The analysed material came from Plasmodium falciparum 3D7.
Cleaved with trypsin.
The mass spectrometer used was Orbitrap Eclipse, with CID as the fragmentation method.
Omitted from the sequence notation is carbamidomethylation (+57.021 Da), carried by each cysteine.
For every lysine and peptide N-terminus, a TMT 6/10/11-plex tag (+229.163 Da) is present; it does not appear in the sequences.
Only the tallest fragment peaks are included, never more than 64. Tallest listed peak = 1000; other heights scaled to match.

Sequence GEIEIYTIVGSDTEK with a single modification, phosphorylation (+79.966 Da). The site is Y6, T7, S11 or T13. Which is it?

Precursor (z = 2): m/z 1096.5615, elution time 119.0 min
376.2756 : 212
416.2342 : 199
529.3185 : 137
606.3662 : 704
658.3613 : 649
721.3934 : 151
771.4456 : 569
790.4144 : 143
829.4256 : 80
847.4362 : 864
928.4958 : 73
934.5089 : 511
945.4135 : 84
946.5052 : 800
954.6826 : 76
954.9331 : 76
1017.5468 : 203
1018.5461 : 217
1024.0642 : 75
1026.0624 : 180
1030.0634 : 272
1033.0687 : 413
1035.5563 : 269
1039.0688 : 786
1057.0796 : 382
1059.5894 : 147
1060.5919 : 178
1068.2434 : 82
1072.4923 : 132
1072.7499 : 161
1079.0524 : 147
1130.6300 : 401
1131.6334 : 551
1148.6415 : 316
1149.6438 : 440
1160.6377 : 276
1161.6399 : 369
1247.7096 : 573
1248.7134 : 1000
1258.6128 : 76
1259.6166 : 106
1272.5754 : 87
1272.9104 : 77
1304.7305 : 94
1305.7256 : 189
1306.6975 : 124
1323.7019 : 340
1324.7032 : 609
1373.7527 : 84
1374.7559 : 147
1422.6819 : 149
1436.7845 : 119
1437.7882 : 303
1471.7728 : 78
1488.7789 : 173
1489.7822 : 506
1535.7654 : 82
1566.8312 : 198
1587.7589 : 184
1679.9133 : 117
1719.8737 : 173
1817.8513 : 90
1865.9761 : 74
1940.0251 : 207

When tested against y3 at 606.3662 and y4 at 721.3934, the placement at S11 holds and the placement at T13 does not. The observation of b7 at 1035.5563, b8 at 1148.6415 and b9 at 1247.7096 is consistent with S11 and inconsistent with T7. b6 at 934.5089, b8 at 1148.6415 and b9 at 1247.7096 can be matched with the modification on S11, but not with it on Y6. Modification site S11, peptide GEIEIYTIVGS[+79.9663]DTEK.

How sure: almost certain, 99%
Annotated peaks: y1 376.2756; b2 416.2342; b3 529.3185; y3 606.3662; b4 658.3613; y4 721.3934; b5 771.4456; y5-H3PO4 790.4144; y6-H3PO4 847.4362; b6 934.5089; y6 945.4135; y7-H3PO4 946.5052; b7-H2O 1017.5468; b7-H2O 13C 1018.5461; b7 1035.5563; y8-H3PO4 1059.5894; y8-H3PO4 13C 1060.5919; b8-H2O 1130.6300; b8-H2O 13C 1131.6334; b8 1148.6415; b8 13C 1149.6438; y9-H3PO4 1160.6377; y9-H3PO4 13C 1161.6399; b9 1247.7096; y9 1258.6128; y9 13C 1259.6166; b10 1304.7305; y10-H3PO4 1323.7019; b11-H3PO4 1373.7527; y11-H3PO4 1436.7845; b12-H3PO4 1488.7789